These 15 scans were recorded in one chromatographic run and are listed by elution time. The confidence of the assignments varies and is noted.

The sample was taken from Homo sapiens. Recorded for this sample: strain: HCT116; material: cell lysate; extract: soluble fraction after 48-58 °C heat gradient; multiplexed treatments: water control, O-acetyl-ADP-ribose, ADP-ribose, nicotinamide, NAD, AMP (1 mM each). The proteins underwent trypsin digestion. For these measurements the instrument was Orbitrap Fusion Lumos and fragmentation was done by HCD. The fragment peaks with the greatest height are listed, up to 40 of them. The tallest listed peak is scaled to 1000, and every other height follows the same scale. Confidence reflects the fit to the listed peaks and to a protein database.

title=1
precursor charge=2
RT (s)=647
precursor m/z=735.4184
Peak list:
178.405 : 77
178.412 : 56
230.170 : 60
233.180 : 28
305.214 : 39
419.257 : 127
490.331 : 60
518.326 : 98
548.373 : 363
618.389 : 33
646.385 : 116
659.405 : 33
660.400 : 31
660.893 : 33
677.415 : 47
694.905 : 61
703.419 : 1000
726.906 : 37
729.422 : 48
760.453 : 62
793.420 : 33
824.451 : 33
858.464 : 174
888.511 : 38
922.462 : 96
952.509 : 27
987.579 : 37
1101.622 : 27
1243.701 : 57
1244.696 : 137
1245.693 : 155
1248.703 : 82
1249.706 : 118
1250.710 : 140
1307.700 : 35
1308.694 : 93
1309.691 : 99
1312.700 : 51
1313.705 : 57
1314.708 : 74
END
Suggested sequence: [TMTpro]-NVQM[Oxidation]EPK[TMTpro] (very high, 99%)
Molecular formula: C51[13C]14H110N12[15N]4O19S
Theoretical neutral mass: 1468.8205 Da
Mass error: +1.2 ppm
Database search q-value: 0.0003
From protein: Eukaryotic translation initiation factor 2 subunit 1 (EIF2S1, P05198)
Precursor neutral mass: 1468.822 Da
Specificity: one end was not made by the enzyme
Assignments: 548.373 (y_2 +PK[TMTpro]), 677.415 (y_3 +E), 824.451 (y_4 +M[Oxidation]), 952.509 (y_5 +Q), 419.257 (b_1 +[TMTpro]-N), 518.326 (b_2 +V), 646.385 (b_3 +Q), 793.420 (b_4 +M[Oxidation]), 922.462 (b_5 +E), 659.405 (y_3-18), 760.453 (y_4-64), 888.511 (y_5-64), 987.579 (y_6-64), 729.422 (b_4-64), 858.464 (b_5-64), 490.331 (a_2), 618.389 (a_3), 703.419 (p-64(2+)), 726.906 (p-17(2+)), 305.214 (cleaved tag)

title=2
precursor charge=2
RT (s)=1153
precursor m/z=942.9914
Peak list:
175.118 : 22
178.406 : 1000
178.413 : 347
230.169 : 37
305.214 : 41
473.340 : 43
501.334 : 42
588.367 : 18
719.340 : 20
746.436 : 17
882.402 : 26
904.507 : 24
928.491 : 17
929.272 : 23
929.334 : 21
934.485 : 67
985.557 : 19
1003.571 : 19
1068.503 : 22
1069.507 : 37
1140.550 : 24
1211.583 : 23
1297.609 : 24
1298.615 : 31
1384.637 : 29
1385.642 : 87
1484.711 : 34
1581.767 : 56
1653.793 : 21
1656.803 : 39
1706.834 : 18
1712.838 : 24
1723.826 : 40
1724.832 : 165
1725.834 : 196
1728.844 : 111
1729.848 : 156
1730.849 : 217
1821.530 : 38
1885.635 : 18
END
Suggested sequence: [TMTpro]-PVSSAASVYAGAGGSGSR (high, 90%)
Molecular formula: C73[13C]7H130N22[15N]2O28
Theoretical neutral mass: 1883.9662 Da
Mass error: +1.1 ppm
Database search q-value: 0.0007
From protein: Keratin, type I cytoskeletal 18 (KRT18, P05783)
Precursor neutral mass: 1883.968 Da
Assignments: 175.118 (y_1 +R), 719.340 (y_9), 882.402 (y_10 +Y), 1068.503 (y_12 +SV), 1297.609 (y_15 +SAA), 1384.637 (y_16 +S), 501.334 (b_2 +[TMTpro]-PV), 588.367 (b_3 +S), 746.436 (b_5 +SA), 904.507 (b_7 +AS), 1003.571 (b_8 +V), 985.557 (b_8-18), 473.340 (a_2), 305.214 (cleaved tag), 1298.615 (y_15 iso1)

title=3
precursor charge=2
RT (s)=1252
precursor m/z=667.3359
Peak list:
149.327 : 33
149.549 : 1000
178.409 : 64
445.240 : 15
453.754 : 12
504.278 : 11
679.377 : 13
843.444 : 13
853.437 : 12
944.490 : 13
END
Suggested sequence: [TMTpro]-TIC[Carbamidomethyl]YTPTSS (low, 40%)
Precursor neutral mass: 1332.657 Da
Assignments: 679.377 (b_3 +[TMTpro]-TIC[Carbamidomethyl])

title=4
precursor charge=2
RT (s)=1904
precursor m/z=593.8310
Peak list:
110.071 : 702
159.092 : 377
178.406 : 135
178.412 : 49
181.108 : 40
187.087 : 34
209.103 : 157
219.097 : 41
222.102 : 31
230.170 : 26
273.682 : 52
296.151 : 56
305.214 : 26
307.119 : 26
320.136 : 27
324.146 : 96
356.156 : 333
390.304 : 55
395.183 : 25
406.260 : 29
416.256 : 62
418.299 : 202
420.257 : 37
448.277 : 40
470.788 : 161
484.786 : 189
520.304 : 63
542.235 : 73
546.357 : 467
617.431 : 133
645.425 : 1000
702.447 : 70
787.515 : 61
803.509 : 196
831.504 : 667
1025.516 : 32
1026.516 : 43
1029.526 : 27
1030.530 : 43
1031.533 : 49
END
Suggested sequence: [TMTpro]-IQVWHAE (very high, 99%)
Molecular formula: C49[13C]7H84N12[15N]2O14
Theoretical neutral mass: 1185.6467 Da
Mass error: +0.6 ppm
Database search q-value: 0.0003
From protein: Ezrin (EZR, P15311)
Precursor neutral mass: 1185.647 Da
Specificity: one end was not made by the enzyme
Assignments: 219.097 (y_2 +AE), 356.156 (y_3 +H), 542.235 (y_4 +W), 418.299 (b_1 +[TMTpro]-I), 546.357 (b_2 +Q), 645.425 (b_3 +V), 831.504 (b_4 +W), 484.786 (b_5(2+) +H), 520.304 (b_6(2+) +A), 390.304 (a_1), 617.431 (a_3), 803.509 (a_4), 181.108 (internal HA-28), 209.103 (internal HA), 296.151 (internal WH-28), 324.146 (internal WH), 395.183 (internal WHA), 110.071 (imm H), 159.092 (imm W), 305.214 (cleaved tag)

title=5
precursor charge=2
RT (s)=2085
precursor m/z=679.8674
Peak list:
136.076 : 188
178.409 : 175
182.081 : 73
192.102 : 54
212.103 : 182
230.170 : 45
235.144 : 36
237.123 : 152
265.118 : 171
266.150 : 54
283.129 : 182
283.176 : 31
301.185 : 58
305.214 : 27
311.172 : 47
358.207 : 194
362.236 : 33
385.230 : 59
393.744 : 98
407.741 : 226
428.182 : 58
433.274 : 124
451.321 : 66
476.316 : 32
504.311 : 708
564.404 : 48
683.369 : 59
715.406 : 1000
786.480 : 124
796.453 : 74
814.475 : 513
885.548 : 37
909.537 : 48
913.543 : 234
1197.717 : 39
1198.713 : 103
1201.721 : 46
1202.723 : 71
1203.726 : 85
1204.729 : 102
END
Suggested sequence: [TMTpro]-GAAPNVVYTY (very high, 99%)
Molecular formula: C57[13C]7H96N12[15N]2O18
Theoretical neutral mass: 1357.7203 Da
Mass error: -0.0 ppm
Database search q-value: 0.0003
From protein: Cleavage and polyadenylation specificity factor subunit 6 (CPSF6, Q16630)
Precursor neutral mass: 1357.720 Da
Specificity: one end was not made by the enzyme
Assignments: 182.081 (y_1 +Y), 283.129 (y_2 +T), 362.236 (b_1 +[TMTpro]-G), 433.274 (b_2 +A), 504.311 (b_3 +A), 715.406 (b_5 +PN), 814.475 (b_6 +V), 913.543 (b_7 +V), 265.118 (y_2-18), 428.182 (y_3-18), 476.316 (a_3), 786.480 (a_6), 885.548 (a_7), 212.103 (internal PN), 311.172 (internal PNV), 136.076 (imm Y), 305.214 (cleaved tag)

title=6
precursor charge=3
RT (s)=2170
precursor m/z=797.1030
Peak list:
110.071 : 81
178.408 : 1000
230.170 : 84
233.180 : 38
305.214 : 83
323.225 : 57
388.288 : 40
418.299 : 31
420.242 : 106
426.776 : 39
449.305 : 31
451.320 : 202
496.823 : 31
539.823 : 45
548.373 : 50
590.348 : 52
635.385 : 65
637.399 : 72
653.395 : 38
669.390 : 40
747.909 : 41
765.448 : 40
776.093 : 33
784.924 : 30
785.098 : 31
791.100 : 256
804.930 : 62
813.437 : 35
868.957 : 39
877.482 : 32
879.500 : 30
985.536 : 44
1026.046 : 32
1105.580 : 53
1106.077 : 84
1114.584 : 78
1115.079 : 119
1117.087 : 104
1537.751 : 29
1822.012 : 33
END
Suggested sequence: [TMTpro]-DK[TMTpro]PETWENQW[Oxidation]K[TMTpro] (moderate, 70%)
Precursor neutral mass: 2388.287 Da
Assignments: 451.320 (y_1 +K[TMTpro]), 653.395 (y_2 +W[Oxidation]), 1537.751 (y_9), 985.536 (y_10(2+) +K[TMTpro]), 420.242 (b_1 +[TMTpro]-D), 426.776 (b_2(2+) +K[TMTpro]), 539.823 (b_4(2+) +PE), 590.348 (b_5(2+) +T), 747.909 (b_7(2+) +WE), 804.930 (b_8(2+) +N), 868.957 (b_9(2+) +Q), 635.385 (y_2-18), 877.482 (y_4-18), 791.100 (p-18(3+)), 305.214 (cleaved tag)

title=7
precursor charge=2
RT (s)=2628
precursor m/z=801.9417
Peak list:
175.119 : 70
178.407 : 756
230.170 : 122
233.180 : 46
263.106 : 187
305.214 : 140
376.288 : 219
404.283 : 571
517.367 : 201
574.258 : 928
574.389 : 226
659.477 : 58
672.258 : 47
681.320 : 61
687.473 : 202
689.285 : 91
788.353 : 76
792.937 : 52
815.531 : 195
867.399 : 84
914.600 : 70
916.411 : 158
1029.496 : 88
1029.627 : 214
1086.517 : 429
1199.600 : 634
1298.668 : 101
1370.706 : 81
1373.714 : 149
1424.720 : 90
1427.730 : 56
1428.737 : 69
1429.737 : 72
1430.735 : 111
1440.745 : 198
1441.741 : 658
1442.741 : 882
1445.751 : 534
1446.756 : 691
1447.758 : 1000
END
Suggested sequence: [TMTpro]-VLGIQVDT[Dehydrated]DGSGR (low, 40%) / [TMTpro]-VLGIQVDTD[Dehydrated]GSGR (very low, 30%) / [TMTpro]-VLGIQVDTDGS[Dehydrated]GR (very low, 20%)
From protein: DNA replication licensing factor MCM5 (MCM5, P33992)
Precursor neutral mass: 1601.869 Da
Assignments under the best match: 175.119 (y_1 +R), 574.258 (y_6), 689.285 (y_7 +D), 788.353 (y_8 +V), 916.411 (y_9 +Q), 1029.496 (y_10 +I), 1086.517 (y_11 +G), 1199.600 (y_12 +L), 404.283 (b_1 +[TMTpro]-V), 517.367 (b_2 +L), 574.389 (b_3 +G), 687.473 (b_4 +I), 815.531 (b_5 +Q), 914.600 (b_6 +V), 1029.627 (b_7 +D), 672.258 (y_7-17), 376.288 (a_1), 659.477 (a_4), 792.937 (p-18(2+)), 305.214 (cleaved tag)

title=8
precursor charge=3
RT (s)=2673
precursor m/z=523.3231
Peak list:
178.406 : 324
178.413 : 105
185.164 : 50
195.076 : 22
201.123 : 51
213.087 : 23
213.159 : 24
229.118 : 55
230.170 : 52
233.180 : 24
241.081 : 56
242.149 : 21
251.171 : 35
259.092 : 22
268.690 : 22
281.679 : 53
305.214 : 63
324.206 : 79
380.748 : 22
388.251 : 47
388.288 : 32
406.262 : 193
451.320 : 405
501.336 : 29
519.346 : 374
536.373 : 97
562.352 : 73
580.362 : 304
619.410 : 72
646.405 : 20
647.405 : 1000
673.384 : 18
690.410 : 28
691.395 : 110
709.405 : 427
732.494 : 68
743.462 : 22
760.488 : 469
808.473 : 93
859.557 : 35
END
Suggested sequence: no peptide assigned
Precursor neutral mass: 1566.947 Da

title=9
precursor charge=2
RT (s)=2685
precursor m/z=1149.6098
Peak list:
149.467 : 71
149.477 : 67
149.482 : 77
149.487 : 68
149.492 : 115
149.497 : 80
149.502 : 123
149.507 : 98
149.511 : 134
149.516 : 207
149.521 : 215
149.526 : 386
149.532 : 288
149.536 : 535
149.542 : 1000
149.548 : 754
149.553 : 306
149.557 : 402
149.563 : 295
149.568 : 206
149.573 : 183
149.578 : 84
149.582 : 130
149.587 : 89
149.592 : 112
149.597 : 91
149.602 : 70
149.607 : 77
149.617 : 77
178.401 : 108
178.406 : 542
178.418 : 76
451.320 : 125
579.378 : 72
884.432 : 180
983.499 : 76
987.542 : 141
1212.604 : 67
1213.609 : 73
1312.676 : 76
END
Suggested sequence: [TMTpro]-STFEDVTQVSSAYQK[TMTpro] (high, 90%)
Molecular formula: C89[13C]14H162N20[15N]4O34
Theoretical neutral mass: 2297.2036 Da
Mass error: +0.6 ppm
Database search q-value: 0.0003
From protein: Src substrate cortactin (CTTN, Q14247)
Precursor neutral mass: 2297.205 Da
Specificity: one end was not made by the enzyme
Assignments: 451.320 (y_1 +K[TMTpro]), 579.378 (y_2 +Q), 987.542 (y_6), 884.432 (b_5), 983.499 (b_6 +V), 1212.604 (b_8 +TQ), 1213.609 (b_8 iso1)

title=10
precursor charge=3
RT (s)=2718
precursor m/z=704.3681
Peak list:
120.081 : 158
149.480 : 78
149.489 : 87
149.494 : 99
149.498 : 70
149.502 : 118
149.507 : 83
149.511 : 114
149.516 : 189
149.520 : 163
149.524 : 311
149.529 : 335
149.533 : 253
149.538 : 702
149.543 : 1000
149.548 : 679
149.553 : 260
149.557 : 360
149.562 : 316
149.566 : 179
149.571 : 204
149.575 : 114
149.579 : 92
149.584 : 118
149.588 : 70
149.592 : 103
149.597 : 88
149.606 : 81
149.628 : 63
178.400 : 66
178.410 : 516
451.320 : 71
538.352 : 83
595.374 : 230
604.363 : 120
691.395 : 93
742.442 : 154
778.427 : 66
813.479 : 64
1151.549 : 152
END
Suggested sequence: [TMTpro]-DLASSNSGDFAFGSK[TMTpro] (high, 90%)
Molecular formula: C80[13C]14H145N19[15N]4O31
Theoretical neutral mass: 2110.0828 Da
Mass error: -0.2 ppm
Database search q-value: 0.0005
From protein: E3 SUMO-protein ligase RanBP2 (RANBP2, P49792)
Precursor neutral mass: 2110.082 Da
Specificity: one end was not made by the enzyme
Assignments: 451.320 (y_1 +K[TMTpro]), 538.352 (y_2 +S), 595.374 (y_3 +G), 742.442 (y_4 +F), 813.479 (y_5 +A), 604.363 (b_3 +[TMTpro]-DLA), 691.395 (b_4 +S), 778.427 (b_5 +S), 1151.549 (b_9), 120.081 (imm F)

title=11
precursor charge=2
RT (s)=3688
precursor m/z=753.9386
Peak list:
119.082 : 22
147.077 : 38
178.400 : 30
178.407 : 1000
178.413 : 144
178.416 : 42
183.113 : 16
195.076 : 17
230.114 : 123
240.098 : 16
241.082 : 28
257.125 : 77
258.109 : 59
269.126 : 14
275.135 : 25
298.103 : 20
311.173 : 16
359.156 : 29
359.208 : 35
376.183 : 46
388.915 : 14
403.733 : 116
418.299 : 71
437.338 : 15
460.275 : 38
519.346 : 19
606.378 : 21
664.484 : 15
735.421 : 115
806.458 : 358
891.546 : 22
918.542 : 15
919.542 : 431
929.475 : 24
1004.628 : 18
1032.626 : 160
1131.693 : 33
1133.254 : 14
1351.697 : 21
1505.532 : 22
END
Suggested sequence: [TMTpro]-ITSEALLVTQQ (very high, 99%)
Molecular formula: C60[13C]7H116N14[15N]2O22
Theoretical neutral mass: 1505.8626 Da
Mass error: +0.1 ppm
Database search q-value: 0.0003
From protein: Cullin-associated NEDD8-dissociated protein 1 (CAND1, Q86VP6)
Precursor neutral mass: 1505.863 Da
Specificity: one end was not made by the enzyme
Assignments: 147.077 (y_1 +Q), 275.135 (y_2 +Q), 376.183 (y_3 +T), 418.299 (b_1 +[TMTpro]-I), 519.346 (b_2 +T), 606.378 (b_3 +S), 735.421 (b_4 +E), 806.458 (b_5 +A), 919.542 (b_6 +L), 1032.626 (b_7 +L), 1131.693 (b_8 +V), 257.125 (y_2-18), 258.109 (y_2-17), 359.156 (y_3-17), 891.546 (a_6), 1004.628 (a_7), 230.114 (internal TQ)

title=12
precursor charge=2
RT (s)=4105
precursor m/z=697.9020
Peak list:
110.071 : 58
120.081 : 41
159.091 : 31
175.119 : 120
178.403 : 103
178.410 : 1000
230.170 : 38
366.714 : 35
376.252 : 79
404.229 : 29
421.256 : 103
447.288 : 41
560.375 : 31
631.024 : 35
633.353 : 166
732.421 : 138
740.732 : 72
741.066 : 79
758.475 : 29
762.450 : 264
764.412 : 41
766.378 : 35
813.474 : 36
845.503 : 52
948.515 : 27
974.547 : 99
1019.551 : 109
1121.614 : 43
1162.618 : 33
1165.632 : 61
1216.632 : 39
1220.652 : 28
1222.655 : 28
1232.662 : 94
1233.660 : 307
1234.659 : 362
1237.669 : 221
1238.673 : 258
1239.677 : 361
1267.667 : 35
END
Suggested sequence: [TMTpro]-AAADVLEFVR (very high, 99%)
Molecular formula: C57[13C]7H104N14[15N]2O18
Theoretical neutral mass: 1393.7890 Da
Mass error: +0.3 ppm
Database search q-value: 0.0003
From protein: Coatomer subunit beta (COPB1, P53618)
Precursor neutral mass: 1393.789 Da
Specificity: one end was not made by the enzyme
Assignments: 175.119 (y_1 +R), 421.256 (y_3 +FV), 762.450 (y_6 +VLE), 948.515 (y_8 +AD), 1019.551 (y_9 +A), 376.252 (b_1 +[TMTpro]-A), 447.288 (b_2 +A), 633.353 (b_4 +AD), 732.421 (b_5 +V), 845.503 (b_6 +L), 974.547 (b_7 +E), 1121.614 (b_8 +F), 404.229 (y_3-17), 120.081 (imm F)

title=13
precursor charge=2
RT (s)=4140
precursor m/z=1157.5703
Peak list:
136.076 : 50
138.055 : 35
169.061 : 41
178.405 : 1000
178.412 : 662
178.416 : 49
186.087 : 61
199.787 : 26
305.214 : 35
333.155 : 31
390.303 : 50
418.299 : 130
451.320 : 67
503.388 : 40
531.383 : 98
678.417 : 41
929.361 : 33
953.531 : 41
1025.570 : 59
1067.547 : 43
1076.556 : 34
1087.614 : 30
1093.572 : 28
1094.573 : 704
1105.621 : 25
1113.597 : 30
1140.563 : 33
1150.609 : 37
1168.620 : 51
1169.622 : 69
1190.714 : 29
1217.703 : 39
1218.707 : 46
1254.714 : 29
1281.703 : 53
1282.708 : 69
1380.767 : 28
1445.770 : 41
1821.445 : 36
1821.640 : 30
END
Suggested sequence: [TMTpro]-IIM[Oxidation]TSSASGIYGNFGQANY (high, 90%)
Molecular formula: C96[13C]7H157N23[15N]2O33S
Theoretical neutral mass: 2313.1272 Da
Mass error: -0.5 ppm
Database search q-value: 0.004
From protein: Peroxisomal multifunctional enzyme type 2 (HSD17B4, P51659)
Precursor neutral mass: 2313.126 Da
Specificity: one end was not made by the enzyme
Assignments: 418.299 (b_1 +[TMTpro]-I), 531.383 (b_2 +I), 678.417 (b_3 +M[Oxidation]), 953.531 (b_6 +TSS), 1168.620 (b_9 +ASG), 1281.703 (b_10 +I), 1150.609 (b_9-18), 1217.703 (b_10-64), 1380.767 (b_11-64), 390.303 (a_1), 503.388 (a_2), 136.076 (imm Y), 305.214 (cleaved tag), 1169.622 (b_9 iso1), 1218.707 (b_10-64 iso1), 1282.708 (b_10 iso1)

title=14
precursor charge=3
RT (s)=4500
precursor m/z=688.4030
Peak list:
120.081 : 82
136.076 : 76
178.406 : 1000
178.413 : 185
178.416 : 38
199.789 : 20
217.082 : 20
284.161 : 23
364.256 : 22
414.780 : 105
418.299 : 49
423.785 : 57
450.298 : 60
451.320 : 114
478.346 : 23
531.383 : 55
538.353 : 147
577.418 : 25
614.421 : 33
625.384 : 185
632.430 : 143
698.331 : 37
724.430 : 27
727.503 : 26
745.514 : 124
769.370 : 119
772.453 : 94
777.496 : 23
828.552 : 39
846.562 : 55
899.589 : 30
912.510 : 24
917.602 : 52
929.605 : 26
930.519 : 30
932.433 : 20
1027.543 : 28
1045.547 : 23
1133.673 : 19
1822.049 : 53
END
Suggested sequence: [TMTpro]-LLTITATDGTFSSK[TMTpro] (very high, 99%)
Molecular formula: C80[13C]14H157N17[15N]4O29
Theoretical neutral mass: 2062.1807 Da
Mass error: +3.1 ppm
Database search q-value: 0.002
From protein: Protocadherin Fat 1 (FAT1, Q14517)
Precursor neutral mass: 2062.187 Da
Specificity: one end was not made by the enzyme
Assignments: 451.320 (y_1 +K[TMTpro]), 538.353 (y_2 +S), 625.384 (y_3 +S), 772.453 (y_4 +F), 930.519 (y_6 +GT), 1045.547 (y_7 +D), 418.299 (b_1 +[TMTpro]-L), 531.383 (b_2 +L), 632.430 (b_3 +T), 745.514 (b_4 +I), 846.562 (b_5 +T), 917.602 (b_6 +A), 1133.673 (b_8 +TD), 912.510 (y_6-18), 1027.543 (y_7-18), 614.421 (b_3-18), 727.503 (b_4-18), 828.552 (b_5-18), 899.589 (b_6-18), 217.082 (internal TD), 120.081 (imm F)

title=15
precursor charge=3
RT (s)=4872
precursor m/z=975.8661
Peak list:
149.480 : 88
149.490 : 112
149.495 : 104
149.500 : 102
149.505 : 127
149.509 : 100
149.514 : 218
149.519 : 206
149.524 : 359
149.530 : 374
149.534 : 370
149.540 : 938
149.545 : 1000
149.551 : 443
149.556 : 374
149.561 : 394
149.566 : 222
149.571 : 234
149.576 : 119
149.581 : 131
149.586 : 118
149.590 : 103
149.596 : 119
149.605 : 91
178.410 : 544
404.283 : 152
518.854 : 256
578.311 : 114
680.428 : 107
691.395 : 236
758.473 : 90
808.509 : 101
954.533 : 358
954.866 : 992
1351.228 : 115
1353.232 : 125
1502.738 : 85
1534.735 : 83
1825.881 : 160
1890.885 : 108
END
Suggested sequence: [TMTpro]-VLSK[TMTpro]PPEGVVSEVEM[Oxidation]LSSQER via the M+1 peak (low, 40%) / [TMTpro]-VLSK[TMTpro]PPEGVVSEVEM[Oxidation]LSSQ[Deamidated]ER (very low, 5%)
Precursor neutral mass: 2924.576 Da (M+1 peak)
Assignments under the best match: 404.283 (b_1 +[TMTpro]-V), 518.854 (b_4(2+) +LSK[TMTpro]), 680.428 (b_7(2+) +PPE), 758.473 (b_9(2+) +GV)